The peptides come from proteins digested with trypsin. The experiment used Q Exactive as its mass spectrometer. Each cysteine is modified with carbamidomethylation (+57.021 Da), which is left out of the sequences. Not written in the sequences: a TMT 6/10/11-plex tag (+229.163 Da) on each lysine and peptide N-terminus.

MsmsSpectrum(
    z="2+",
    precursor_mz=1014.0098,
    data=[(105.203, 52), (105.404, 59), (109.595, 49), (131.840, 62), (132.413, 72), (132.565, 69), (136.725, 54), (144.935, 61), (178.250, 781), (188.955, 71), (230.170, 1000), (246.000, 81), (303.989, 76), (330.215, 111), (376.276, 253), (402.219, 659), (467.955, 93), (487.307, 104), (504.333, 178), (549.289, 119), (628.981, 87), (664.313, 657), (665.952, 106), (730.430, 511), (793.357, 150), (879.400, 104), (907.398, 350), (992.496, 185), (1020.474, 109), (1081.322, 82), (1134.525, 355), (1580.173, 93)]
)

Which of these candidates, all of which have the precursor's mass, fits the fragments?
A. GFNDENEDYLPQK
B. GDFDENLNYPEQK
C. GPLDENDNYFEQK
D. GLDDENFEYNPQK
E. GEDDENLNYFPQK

The answer is GDFDENLNYPEQK, option B. Matches (b and y ions) = 2 for A, 10 for B, 2 for C, 3 for D and 2 for E.

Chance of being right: 0.99
Peak assignments:
230.170: cleaved tag
376.276: y1
402.219: b2
487.307: y2-17
504.333: y2
549.289: b3
664.313: b4
730.430: y4
793.357: b5
879.400: a6
907.398: b6
1020.474: b7
1134.525: b8